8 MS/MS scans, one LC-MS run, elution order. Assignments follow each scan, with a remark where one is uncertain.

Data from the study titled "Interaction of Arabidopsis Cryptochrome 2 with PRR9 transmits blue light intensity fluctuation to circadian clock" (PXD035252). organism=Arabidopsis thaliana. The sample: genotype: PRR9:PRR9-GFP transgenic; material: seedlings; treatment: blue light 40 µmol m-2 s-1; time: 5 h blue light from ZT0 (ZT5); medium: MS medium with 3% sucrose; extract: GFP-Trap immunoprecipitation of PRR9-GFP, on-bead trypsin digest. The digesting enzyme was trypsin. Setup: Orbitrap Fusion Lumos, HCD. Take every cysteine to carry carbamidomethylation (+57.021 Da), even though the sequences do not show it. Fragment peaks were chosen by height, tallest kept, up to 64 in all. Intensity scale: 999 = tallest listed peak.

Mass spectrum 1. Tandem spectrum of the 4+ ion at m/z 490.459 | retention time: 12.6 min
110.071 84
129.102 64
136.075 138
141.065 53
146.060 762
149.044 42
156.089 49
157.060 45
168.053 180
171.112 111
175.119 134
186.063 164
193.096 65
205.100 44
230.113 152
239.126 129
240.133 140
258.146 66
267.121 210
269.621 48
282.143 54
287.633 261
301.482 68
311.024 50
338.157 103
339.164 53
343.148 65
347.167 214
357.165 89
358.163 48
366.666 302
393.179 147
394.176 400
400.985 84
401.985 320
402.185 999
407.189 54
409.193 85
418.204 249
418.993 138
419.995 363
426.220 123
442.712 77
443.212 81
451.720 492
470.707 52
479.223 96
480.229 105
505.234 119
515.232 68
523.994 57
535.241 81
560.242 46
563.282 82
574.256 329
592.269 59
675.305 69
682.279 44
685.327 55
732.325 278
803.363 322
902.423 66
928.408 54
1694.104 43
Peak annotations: 175.119 = y1, 426.220 = y3, 563.282 = y4, 282.143 = y4++, 407.189 = y6++, 928.408 = y7, 409.193 = b3, 205.100 = b3++, 269.621 = b4++, 682.279 = b6, 110.071 = imm. H, 136.075 = imm. Y
Likeliest peptide: DRHESGGYEDSYHNHR, 0.90

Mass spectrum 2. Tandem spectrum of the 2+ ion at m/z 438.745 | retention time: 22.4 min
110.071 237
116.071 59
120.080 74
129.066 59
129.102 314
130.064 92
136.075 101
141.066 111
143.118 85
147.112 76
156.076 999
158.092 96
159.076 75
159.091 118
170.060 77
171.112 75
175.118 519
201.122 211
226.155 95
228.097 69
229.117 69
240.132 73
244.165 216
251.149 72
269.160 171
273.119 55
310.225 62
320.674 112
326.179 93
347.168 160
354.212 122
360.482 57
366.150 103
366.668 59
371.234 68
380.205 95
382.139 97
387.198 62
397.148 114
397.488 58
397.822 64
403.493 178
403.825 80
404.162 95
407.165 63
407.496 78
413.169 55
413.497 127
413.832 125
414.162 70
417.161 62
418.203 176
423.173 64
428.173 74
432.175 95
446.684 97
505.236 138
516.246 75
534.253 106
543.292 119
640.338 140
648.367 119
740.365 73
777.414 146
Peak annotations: 147.112 = y1, 244.165 = y2, 648.367 = y5, 777.414 = y6, 229.117 = b2, 129.102 = y1-H2O, 226.155 = y2-H2O, 380.205 = y6-H2O++, 201.122 = a2, 120.080 = imm. F
Likeliest peptide: VEEKFPK, 0.90

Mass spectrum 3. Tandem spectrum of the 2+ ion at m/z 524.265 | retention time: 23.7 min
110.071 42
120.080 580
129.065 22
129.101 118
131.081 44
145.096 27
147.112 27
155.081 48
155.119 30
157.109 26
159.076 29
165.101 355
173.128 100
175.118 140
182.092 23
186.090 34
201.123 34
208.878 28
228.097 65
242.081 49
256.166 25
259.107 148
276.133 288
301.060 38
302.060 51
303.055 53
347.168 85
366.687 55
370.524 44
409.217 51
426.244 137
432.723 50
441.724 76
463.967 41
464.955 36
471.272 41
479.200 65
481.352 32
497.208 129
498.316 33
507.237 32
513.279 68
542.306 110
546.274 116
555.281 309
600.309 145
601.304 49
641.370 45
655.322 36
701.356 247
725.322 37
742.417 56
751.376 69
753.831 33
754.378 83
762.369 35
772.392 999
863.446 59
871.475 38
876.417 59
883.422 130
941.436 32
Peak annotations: 175.118 = y1, 426.244 = y4, 513.279 = y5, 600.309 = y6, 701.356 = y7, 772.392 = y8, 276.133 = b2, 347.168 = b3, 157.109 = y1-H2O, 409.217 = y4-NH3, 754.378 = y8-H2O, 883.422 = y9-NH3, 441.724 = y9-H2O++, 259.107 = b2-NH3, 155.081 = int PG, 120.080 = imm. F
Likeliest peptide: FQATSSPGPR, 0.99

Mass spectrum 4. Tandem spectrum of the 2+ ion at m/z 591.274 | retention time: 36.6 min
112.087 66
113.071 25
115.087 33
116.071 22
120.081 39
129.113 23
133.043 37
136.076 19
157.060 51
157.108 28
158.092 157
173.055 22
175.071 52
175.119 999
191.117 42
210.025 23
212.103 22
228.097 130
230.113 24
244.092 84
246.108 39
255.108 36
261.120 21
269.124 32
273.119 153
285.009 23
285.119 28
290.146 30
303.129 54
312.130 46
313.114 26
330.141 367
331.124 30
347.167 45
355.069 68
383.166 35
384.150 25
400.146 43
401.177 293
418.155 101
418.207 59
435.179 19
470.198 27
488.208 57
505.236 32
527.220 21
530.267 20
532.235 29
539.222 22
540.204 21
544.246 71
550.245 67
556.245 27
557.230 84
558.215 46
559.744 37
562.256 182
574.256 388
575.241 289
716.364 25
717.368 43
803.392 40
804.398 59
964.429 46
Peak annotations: 175.119 = y1, 716.364 = y7, 803.392 = y8, 157.108 = y1-H2O, 158.092 = y1-NH3, 191.117 = a2, 112.087 = imm. R-NH3, 120.081 = imm. F, 129.113 = imm. R, 133.043 = imm. C(cam)
Likeliest peptide: AFCSGGDQALR, 0.55

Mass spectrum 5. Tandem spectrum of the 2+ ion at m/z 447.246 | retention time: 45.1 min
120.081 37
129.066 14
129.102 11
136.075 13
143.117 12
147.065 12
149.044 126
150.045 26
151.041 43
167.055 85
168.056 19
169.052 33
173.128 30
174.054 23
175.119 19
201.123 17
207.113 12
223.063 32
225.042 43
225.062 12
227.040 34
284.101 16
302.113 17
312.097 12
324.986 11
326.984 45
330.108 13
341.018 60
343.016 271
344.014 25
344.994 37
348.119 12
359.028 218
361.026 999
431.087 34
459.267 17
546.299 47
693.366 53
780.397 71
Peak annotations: 175.119 = y1, 459.267 = y4, 546.299 = y5, 693.366 = y6, 780.397 = y7, 201.123 = b2, 173.128 = a2, 120.081 = imm. F
Likeliest peptide: ISFSGQVR, 0.90

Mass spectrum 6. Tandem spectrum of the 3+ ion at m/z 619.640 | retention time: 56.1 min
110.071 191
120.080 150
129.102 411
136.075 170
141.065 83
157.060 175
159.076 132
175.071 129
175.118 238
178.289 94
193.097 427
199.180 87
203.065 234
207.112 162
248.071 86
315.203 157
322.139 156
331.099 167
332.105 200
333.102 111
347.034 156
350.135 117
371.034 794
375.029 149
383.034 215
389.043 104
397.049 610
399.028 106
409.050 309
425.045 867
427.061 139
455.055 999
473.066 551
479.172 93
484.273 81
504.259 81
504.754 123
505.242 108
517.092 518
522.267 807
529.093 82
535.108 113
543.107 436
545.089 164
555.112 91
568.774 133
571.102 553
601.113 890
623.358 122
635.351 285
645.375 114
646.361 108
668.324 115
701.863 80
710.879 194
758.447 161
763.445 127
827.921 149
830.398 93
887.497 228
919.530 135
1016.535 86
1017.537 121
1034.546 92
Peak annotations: 175.118 = y1, 522.267 = y4, 635.351 = y5, 763.445 = y6, 919.530 = y8, 1034.546 = y9, 646.361 = y11++, 710.879 = y12++, 827.921 = y14++, 203.065 = b2, 668.324 = b12++, 504.259 = y4-H2O, 505.242 = y4-NH3, 1016.535 = y9-H2O, 1017.537 = y9-NH3, 701.863 = y12-H2O++, 175.071 = a2, 350.135 = int DSF, 120.080 = imm. F, 136.075 = imm. Y
Likeliest peptide: SDSFEEKDGVKLPSYR, 0.99

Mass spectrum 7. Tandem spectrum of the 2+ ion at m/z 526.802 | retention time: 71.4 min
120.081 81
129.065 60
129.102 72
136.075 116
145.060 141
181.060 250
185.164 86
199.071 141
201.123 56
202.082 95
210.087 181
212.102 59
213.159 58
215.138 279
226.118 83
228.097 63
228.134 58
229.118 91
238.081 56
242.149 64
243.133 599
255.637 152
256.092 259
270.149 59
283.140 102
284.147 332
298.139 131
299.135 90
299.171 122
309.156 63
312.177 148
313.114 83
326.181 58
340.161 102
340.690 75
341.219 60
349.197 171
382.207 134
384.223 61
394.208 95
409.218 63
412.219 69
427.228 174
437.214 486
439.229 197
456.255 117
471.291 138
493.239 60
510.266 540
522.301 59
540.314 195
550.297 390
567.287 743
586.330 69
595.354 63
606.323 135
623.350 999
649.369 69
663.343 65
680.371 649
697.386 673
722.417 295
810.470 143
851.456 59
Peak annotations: 471.291 = y5, 697.386 = y7, 349.197 = y7++, 810.470 = y8, 243.133 = b2, 129.102 = y1-H2O, 215.138 = a2
Likeliest peptide: LEIPEGPLGK, 0.90

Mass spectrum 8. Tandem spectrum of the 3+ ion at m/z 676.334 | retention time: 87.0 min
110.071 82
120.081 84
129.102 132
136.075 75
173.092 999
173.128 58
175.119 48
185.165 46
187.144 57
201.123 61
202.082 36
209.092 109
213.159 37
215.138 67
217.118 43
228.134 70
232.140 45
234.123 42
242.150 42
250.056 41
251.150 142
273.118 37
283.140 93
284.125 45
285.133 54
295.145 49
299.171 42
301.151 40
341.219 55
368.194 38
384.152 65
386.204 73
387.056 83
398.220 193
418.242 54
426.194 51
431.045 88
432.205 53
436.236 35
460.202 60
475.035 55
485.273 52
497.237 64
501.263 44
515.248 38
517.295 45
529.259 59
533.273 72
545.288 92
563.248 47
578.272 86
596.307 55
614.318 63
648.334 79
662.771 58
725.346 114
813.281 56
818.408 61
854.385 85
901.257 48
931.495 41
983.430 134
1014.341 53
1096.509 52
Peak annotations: 175.119 = y1, 232.140 = y2, 418.242 = y4, 578.272 = y5, 725.346 = y6, 854.385 = y7, 983.430 = y8, 1096.509 = y9, 818.408 = b7, 931.495 = b8, 596.307 = y10-H2O++, 120.081 = imm. F, 136.075 = imm. Y
Likeliest peptide: YTKPAQELLEEFCSVGR, 0.99